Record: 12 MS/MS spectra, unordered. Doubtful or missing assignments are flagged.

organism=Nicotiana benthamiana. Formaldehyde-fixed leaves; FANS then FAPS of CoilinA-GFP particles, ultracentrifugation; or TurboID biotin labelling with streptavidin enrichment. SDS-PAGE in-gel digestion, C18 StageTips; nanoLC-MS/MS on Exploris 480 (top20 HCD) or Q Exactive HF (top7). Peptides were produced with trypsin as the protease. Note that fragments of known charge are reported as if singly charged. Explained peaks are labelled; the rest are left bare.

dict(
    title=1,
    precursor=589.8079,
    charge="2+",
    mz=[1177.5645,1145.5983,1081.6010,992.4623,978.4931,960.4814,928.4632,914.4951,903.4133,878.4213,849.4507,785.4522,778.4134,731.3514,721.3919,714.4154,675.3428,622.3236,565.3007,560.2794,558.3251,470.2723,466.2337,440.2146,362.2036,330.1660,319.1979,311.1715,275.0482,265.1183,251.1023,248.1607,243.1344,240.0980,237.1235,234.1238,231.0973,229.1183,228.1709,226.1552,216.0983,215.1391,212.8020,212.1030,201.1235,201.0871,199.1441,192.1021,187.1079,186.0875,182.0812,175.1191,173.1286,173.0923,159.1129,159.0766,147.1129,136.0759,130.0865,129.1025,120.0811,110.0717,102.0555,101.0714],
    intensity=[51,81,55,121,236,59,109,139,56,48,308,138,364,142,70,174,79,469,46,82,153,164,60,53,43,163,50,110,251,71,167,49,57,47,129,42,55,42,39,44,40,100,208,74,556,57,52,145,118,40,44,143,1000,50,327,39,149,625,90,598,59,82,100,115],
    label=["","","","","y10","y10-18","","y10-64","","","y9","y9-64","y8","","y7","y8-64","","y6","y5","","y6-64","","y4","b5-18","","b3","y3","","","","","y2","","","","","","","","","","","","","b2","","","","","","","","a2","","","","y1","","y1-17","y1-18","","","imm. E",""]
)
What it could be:
1. SLEAGVGVM[Oxidation]ATK (confident)
Formula: C49H87N13O18S; Calculated mass: 1177.6013 Da; Stretches of unproven order: S1-L2

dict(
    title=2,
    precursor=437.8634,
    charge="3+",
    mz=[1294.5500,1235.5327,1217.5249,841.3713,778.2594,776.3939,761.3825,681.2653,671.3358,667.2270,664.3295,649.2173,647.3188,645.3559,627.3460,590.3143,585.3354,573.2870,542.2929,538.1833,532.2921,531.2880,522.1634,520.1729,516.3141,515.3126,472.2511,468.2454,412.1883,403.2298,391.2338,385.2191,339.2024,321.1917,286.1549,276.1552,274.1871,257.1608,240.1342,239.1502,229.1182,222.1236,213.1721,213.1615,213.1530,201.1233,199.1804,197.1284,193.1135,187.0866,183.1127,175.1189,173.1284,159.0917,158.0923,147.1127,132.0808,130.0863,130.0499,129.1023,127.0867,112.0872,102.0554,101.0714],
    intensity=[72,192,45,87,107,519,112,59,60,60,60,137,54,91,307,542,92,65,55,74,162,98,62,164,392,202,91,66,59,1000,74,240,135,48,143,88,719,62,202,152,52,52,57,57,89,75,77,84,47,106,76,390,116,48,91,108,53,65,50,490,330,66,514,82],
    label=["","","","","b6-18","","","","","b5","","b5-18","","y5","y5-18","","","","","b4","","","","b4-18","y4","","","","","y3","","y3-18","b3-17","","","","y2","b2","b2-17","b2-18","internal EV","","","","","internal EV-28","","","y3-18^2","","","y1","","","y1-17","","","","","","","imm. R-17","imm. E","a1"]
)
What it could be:
1. QKVEEEIEVR, carrying an iron(III) ion in place of three protons (+52.911 Da) at an undetermined site (probable)

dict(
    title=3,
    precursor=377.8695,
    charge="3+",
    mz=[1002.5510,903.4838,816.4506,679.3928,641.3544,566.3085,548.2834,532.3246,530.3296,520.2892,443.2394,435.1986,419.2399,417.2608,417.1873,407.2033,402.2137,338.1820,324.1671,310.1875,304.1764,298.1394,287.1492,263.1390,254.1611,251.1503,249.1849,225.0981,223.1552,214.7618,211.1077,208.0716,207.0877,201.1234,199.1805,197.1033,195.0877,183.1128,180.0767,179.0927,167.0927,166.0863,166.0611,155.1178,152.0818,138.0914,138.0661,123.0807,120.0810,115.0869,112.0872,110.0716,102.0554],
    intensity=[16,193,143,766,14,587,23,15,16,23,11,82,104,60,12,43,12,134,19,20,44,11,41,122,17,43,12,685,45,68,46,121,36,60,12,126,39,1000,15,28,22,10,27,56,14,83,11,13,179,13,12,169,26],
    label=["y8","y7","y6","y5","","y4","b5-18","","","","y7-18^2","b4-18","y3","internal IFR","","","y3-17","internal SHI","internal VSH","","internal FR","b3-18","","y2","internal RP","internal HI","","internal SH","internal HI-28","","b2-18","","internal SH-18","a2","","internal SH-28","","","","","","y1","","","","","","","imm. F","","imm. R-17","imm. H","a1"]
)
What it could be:
1. EVSHIFRPF (confident)
Formula: C54H78N14O13; Calculated mass: 1130.5873 Da; Stretches of unproven order: none

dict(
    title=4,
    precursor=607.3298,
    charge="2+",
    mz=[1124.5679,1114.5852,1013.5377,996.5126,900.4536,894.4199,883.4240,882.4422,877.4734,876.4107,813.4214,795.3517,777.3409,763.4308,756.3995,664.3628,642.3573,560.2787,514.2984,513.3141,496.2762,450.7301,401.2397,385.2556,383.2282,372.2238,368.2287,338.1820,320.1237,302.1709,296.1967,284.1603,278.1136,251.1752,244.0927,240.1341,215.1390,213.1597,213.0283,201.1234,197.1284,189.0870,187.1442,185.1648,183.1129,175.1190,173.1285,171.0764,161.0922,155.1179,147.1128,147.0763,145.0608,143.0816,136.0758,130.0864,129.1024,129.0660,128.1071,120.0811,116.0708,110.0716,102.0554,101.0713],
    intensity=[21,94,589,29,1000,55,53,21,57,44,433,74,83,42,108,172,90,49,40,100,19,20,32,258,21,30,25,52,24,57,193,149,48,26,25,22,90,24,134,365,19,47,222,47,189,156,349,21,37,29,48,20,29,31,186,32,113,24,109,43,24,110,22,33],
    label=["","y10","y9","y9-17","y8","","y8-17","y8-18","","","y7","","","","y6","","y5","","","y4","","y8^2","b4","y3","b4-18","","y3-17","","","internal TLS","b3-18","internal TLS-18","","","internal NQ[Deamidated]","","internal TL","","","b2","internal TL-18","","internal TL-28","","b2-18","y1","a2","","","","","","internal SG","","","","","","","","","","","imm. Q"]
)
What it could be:
1. VTLSGNQ[Deamidated]QPIR (possible)
2. VTLSGNQQ[Deamidated]PIR (possible)

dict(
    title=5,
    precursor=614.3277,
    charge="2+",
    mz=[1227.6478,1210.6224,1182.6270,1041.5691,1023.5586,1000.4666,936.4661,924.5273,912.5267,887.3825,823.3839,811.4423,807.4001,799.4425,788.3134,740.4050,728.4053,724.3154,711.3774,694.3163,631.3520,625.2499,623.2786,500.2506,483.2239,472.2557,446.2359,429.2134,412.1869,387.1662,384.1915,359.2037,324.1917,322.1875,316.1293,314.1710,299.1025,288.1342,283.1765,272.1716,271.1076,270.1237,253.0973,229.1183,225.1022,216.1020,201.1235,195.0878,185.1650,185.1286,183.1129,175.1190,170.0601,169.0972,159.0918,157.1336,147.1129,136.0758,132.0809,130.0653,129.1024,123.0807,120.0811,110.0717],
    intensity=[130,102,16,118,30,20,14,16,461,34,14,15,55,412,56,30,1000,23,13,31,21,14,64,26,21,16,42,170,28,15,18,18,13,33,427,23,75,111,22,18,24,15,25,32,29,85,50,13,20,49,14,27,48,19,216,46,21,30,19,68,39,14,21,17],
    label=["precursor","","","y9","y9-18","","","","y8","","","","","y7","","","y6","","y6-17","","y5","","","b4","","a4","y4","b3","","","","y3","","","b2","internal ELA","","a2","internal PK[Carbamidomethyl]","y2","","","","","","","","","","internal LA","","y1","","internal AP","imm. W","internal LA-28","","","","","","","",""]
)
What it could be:
1. WELAPK[Carbamidomethyl]SSPR (probable)
Formula: C55H86N16O16; Calculated mass: 1226.6408 Da; Stretches of unproven order: none

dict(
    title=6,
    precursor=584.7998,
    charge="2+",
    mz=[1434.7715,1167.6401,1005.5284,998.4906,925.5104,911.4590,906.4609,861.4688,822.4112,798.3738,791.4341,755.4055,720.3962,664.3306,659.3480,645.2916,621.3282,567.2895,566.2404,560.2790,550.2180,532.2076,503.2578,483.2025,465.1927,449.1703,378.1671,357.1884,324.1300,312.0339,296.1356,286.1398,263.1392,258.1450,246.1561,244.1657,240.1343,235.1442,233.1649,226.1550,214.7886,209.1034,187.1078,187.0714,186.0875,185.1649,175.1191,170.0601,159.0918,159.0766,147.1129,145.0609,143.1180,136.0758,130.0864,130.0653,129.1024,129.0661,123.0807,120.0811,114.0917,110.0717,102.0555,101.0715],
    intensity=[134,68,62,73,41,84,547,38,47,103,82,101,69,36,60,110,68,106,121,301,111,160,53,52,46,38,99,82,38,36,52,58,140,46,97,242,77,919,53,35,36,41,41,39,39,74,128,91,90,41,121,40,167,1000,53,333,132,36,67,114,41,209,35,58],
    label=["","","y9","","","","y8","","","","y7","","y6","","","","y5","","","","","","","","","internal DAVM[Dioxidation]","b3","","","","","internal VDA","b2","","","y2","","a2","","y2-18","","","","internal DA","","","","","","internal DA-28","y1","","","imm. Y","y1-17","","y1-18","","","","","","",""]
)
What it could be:
1. YVDAVM[Dioxidation]TIPK (probable)
Formula: C52H85N11O17S; Calculated mass: 1167.5846 Da; Stretches of unproven order: M6-I8

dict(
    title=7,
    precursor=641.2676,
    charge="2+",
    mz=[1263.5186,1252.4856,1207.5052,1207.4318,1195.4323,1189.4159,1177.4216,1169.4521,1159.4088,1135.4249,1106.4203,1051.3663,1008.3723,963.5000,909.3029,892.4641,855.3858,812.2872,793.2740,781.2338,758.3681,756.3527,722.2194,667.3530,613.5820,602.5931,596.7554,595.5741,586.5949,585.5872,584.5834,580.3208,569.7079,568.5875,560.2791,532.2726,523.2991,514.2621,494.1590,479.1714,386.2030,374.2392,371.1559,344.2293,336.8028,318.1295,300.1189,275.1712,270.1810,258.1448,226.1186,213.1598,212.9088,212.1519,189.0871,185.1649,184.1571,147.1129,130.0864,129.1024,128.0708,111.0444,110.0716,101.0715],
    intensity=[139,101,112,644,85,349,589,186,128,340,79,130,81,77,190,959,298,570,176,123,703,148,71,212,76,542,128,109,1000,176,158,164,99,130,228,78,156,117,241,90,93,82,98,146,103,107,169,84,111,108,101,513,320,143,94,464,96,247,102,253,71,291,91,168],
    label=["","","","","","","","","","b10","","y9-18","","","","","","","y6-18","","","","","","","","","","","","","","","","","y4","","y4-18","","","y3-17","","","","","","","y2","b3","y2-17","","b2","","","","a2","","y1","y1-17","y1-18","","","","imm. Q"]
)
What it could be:
1. IVGSNPEEQQK with an iron(III) ion in place of three protons (+52.911 Da) (unlocalised) (probable)

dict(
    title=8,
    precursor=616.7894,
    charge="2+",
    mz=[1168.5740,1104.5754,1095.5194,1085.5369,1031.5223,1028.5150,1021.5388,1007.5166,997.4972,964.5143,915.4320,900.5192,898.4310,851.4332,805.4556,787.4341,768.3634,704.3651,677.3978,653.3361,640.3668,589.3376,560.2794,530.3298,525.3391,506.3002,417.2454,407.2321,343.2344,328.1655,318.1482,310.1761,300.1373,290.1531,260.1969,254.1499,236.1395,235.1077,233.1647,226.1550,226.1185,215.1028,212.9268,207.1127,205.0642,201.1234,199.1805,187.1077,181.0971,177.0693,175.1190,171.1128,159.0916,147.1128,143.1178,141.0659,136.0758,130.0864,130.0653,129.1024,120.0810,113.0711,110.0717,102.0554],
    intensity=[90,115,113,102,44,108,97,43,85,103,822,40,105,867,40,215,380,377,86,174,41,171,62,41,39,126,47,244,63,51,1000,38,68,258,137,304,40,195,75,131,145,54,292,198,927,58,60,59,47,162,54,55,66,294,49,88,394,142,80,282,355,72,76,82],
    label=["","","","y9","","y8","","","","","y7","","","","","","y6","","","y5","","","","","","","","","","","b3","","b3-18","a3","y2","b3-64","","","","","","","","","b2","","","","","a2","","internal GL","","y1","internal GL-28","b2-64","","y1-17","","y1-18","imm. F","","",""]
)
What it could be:
1. M[Oxidation]GLFDMVM[Dioxidation]IK (possible)
2. M[Oxidation]GLFDM[Dioxidation]VMIK (unlikely)

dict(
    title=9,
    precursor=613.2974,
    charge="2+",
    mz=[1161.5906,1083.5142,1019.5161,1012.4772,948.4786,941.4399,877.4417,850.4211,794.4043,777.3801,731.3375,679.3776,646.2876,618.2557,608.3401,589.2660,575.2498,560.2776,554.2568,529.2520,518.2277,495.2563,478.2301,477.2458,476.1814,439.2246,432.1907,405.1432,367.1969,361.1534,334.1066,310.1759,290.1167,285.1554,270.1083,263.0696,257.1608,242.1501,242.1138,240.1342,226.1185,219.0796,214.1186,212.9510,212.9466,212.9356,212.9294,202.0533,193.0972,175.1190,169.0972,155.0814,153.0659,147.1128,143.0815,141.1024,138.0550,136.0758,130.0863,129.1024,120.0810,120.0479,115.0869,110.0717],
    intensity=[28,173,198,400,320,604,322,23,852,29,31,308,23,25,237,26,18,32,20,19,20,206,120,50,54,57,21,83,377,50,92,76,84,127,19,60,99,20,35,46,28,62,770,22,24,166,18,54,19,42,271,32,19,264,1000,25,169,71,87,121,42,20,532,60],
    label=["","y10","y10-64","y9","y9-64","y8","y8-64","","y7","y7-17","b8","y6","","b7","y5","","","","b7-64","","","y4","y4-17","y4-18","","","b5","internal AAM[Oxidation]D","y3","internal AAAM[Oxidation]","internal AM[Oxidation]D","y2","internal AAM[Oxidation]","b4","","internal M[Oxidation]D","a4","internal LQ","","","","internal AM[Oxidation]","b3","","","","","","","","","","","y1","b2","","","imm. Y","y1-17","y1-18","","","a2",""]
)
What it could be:
1. AAAAM[Oxidation]DALQGYK (confident)
Formula: C52H84N14O18S; Calculated mass: 1224.5809 Da; Stretches of unproven order: none

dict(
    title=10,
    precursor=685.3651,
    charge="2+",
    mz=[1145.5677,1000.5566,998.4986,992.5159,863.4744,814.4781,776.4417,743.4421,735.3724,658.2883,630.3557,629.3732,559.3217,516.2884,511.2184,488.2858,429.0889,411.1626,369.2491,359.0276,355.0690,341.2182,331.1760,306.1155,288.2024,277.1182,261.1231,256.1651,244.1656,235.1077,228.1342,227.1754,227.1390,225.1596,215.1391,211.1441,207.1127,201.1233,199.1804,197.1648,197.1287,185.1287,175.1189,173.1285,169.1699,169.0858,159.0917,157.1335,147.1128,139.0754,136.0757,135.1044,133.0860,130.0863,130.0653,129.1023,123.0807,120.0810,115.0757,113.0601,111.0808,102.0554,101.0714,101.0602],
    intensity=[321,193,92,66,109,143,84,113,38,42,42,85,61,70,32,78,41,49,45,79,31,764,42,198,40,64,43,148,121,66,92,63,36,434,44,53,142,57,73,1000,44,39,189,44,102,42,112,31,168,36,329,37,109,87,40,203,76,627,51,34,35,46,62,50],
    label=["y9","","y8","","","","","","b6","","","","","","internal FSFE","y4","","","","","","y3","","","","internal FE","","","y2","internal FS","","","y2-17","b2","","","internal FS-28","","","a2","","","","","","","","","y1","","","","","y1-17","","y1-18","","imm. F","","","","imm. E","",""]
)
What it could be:
1. [Delta:H(2)C(2)]-VVFSFEFFPPK (likely)

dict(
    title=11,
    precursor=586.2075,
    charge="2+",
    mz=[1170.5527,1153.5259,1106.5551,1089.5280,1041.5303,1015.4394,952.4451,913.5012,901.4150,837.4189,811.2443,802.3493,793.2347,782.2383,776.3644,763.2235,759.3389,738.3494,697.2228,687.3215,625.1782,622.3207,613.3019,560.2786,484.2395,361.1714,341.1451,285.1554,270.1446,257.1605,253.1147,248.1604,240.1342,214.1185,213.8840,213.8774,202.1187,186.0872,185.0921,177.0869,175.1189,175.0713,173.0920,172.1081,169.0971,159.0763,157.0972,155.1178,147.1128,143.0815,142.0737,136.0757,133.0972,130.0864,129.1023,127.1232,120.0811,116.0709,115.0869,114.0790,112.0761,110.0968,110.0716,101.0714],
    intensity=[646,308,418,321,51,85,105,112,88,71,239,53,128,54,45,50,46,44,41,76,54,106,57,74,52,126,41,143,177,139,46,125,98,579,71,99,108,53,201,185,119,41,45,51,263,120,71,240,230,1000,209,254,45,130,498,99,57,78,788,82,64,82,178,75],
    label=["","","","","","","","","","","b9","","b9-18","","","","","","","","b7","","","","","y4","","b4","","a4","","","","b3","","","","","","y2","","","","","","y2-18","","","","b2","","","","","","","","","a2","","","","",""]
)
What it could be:
1. AAAASEAADPSSA plus an iron(III) ion in place of three protons (+52.911 Da), site not determined (probable)

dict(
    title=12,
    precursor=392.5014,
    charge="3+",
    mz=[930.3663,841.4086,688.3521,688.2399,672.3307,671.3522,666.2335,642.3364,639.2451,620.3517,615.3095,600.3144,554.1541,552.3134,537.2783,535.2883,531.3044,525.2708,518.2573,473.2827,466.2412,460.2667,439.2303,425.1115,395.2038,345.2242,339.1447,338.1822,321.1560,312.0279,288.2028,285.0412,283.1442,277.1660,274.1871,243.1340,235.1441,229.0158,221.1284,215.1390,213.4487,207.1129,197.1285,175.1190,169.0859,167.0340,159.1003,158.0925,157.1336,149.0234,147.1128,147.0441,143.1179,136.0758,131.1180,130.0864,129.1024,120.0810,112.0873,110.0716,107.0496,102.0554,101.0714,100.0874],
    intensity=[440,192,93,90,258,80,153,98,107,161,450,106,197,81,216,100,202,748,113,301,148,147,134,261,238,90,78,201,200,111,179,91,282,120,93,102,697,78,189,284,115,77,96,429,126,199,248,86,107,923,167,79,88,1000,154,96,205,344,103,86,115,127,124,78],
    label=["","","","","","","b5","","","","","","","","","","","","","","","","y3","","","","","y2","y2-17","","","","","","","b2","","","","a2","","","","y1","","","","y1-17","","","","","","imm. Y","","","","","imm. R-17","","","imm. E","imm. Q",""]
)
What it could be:
1. LEQEIATYR and an iron(III) ion in place of three protons (+52.911 Da), position not fixed by the fragments (likely)